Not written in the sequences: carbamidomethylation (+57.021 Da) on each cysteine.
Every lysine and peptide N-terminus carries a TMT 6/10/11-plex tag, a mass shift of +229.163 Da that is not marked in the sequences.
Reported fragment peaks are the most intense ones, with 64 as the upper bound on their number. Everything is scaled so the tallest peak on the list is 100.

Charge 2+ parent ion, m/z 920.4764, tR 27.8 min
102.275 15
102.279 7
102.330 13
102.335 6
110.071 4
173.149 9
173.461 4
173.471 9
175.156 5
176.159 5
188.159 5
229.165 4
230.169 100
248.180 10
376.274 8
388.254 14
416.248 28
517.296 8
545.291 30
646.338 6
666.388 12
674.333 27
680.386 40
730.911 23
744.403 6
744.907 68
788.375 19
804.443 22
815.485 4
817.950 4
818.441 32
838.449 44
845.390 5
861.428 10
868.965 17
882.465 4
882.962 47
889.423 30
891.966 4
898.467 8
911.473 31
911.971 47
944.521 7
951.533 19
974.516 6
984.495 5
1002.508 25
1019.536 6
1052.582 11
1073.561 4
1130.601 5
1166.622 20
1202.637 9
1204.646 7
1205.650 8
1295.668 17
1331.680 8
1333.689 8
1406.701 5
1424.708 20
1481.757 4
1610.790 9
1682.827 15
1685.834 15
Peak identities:
* 838.45 = y5
* 951.53 = y6 +I
* 1052.58 = y7 +T
* 1166.62 = y8 +N
* 1295.67 = y9 +E
* 1424.71 = y10 +E
* 416.25 = b1 +W
* 545.29 = b2 +E
* 674.33 = b3 +E
* 788.38 = b4 +N
* 889.42 = b5 +T
* 1002.51 = b6 +I
* 680.39 = b7^2+ +K
* 744.91 = b8^2+ +E
* 818.44 = b9^2+ +F
* 882.96 = b10^2+ +E
* 1406.70 = y10-18
* 984.50 = b6-18
* 388.25 = a1
* 517.30 = a2
* 646.34 = a3
* 861.43 = a5
* 974.52 = a6
* 911.47 = precursor-18^2+
* 911.97 = precursor-17^2+
* 230.17 = whole tag
Peptide: WEENTIKEFEG
How sure: 99%
Theoretical neutral mass: 1838.9456 Da
Intensity explained: 69%
Cleavages seen: 10 of 10
Measured neutral mass: 1838.938 Da
Order not fixed by the main ion series: none

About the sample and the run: Species sampled: Thermochaetoides thermophila. Experimental condition: strain: CGMCC 3.17990; material: mycelium; medium: CCM medium; time: 3 days growth; temperature: 30, 50 and 55 °C mixed in one TMT set; fraction: 6. Digest: trypsin. Acquired on Q Exactive Plus with HCD.